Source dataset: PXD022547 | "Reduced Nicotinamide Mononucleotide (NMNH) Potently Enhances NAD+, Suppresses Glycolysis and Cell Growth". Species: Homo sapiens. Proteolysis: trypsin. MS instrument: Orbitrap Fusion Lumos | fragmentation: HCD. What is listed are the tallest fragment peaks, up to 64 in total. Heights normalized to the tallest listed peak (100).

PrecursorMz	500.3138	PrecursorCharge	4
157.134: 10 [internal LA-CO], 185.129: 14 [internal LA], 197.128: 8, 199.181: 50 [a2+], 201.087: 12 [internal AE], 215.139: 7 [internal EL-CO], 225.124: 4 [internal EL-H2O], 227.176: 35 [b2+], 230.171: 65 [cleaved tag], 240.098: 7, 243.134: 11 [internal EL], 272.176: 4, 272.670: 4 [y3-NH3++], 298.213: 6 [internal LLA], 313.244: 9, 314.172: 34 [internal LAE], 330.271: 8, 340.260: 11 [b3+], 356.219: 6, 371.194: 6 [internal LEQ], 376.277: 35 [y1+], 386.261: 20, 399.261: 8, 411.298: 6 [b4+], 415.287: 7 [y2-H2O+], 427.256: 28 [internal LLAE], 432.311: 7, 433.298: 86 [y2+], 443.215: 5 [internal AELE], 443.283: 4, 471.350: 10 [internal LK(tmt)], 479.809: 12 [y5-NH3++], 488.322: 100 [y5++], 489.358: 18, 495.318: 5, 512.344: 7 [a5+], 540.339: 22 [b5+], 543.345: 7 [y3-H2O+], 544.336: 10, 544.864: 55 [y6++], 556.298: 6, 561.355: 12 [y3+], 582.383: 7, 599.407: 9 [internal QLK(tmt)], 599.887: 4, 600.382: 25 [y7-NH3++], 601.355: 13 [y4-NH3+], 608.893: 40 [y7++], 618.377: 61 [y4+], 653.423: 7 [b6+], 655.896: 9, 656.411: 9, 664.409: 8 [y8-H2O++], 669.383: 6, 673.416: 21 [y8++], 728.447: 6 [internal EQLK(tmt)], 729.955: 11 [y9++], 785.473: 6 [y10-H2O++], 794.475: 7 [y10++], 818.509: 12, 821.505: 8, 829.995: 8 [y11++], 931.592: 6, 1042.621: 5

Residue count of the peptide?
Peptide length = 14 residues.

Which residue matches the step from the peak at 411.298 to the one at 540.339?
The peaks are 129.041 apart, matching glutamate (E) with residue mass 129.043.

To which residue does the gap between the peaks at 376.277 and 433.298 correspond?
The spacing comes out at 57.021. That corresponds to glycine (G), residue mass 57.021.

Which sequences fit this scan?
ILLAELEQLK(tmt)GQGK(tmt) - very strong, 99%

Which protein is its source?
Vimentin (VIM, P08670), residues 130 to 143.

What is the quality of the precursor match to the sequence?
The m/z should be 500.3145 in theory, so the error is -1.5 ppm.

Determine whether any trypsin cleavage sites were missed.
1, namely after K10.